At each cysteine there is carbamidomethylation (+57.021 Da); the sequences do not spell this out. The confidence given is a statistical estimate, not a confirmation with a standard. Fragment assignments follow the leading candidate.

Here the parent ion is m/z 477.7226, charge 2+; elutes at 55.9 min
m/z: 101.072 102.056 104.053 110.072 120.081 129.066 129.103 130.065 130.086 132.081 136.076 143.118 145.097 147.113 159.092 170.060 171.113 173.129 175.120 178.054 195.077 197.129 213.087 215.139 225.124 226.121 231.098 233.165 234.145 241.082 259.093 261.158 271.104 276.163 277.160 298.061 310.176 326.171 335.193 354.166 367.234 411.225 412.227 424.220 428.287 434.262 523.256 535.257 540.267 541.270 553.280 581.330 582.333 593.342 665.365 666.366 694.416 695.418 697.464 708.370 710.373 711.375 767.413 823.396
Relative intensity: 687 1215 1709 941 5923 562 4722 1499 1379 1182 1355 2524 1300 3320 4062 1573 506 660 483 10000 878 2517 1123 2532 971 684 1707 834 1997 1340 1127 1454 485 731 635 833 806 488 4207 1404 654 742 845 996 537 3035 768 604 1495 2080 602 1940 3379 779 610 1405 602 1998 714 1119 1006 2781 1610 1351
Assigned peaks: 104.05 = M immonium; 120.08 = F immonium; 175.12 = y1; 593.34 = y5; 708.37 = y6; 823.40 = y7
Leading candidate: MDDAFISR (highly likely)
Chemical formula: C40H63N11O14S | Error: +3.1 ppm | Share of listed intensity explained: 11% | Backbone bonds with an ion: 4 of 7 | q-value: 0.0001 | Protein: Protein mono-ADP-ribosyltransferase PARP4 (Parp4, E9PYK3) | Species: Mus musculus | Neutral mass: 953.431 Da

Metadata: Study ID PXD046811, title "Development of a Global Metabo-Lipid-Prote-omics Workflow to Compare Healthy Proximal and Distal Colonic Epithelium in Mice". Species sampled: Mus musculus. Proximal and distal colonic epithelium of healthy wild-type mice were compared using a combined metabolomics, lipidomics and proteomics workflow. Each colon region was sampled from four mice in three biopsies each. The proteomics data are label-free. The sample: genotype: wild type; health: healthy. The digestion used trypsin. Note that the data were acquired on Q Exactive HF-X with HCD fragmentation.